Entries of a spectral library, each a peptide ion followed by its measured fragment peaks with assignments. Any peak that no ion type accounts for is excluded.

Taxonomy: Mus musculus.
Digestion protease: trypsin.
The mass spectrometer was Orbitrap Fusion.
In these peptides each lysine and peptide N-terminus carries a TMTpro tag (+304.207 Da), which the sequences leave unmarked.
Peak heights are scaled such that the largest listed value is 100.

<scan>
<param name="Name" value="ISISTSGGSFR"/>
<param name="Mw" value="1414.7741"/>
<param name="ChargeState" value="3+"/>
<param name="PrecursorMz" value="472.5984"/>
<peak_mz>120.081 158.093 175.119 202.083 235.109 305.161 305.215 322.188 390.305 409.221 418.300 466.242 477.337 487.321 505.332 523.264 590.420 610.296 618.417 687.438 705.445 711.344 798.376</peak_mz>
<intensity>15 7 23 6 5 13 18 6 15 11 73 19 10 39 100 51 12 42 12 12 5 15 12</intensity>
<ann>"imm F" "y1-NH3" "y1" "internal SGG" "internal SF" "y2-NH3" "whole tag" "y2" "a1" "y3" "b1" "y4" "a2" "b2-H2O" "b2" "y5" "a3" "y6" "b3" "b4-H2O" "b4" "y7" "y8"</ann>
</scan>
Assignment confidence: near certain